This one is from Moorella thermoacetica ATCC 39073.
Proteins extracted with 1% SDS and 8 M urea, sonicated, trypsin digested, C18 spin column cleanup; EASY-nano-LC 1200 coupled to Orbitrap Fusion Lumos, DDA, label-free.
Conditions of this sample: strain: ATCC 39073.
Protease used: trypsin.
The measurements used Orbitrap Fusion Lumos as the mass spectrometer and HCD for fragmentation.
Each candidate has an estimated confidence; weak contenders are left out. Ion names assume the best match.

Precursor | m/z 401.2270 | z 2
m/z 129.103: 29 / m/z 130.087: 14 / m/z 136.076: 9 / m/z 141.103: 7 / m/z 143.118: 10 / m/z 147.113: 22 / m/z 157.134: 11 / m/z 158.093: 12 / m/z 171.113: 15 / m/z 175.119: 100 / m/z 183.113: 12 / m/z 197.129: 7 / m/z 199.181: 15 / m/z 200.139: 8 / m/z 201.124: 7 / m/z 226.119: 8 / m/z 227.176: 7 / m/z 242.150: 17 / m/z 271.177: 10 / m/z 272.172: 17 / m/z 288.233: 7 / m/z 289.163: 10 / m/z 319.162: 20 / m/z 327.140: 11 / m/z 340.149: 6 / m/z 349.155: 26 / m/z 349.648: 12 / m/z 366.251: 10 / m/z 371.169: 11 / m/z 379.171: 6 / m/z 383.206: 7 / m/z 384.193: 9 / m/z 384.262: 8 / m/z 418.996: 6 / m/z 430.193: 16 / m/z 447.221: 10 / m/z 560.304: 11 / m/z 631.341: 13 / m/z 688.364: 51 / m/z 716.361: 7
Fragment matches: 147.113 [y1], 319.162 [y3], 447.221 [y4], 560.304 [y5], 631.341 [y6], 688.364 [y7], 171.113 [b2], 242.150 [b3], 129.103 [y1-H2O], 130.087 [y1-NH3], 430.193 [y4-NH3], 143.118 [a2]
Suggested sequence: LGALQGDK
Estimated confidence: almost certain
PTMs: none | Formula: C34H60N10O12 | Theoretical neutral mass: 800.4392 Da | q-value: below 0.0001 | Source protein: Corrinoid/iron-sulfur protein small subunit (acsD, Q07341) | Location: 236-243 | Order taken from the database: G6-D7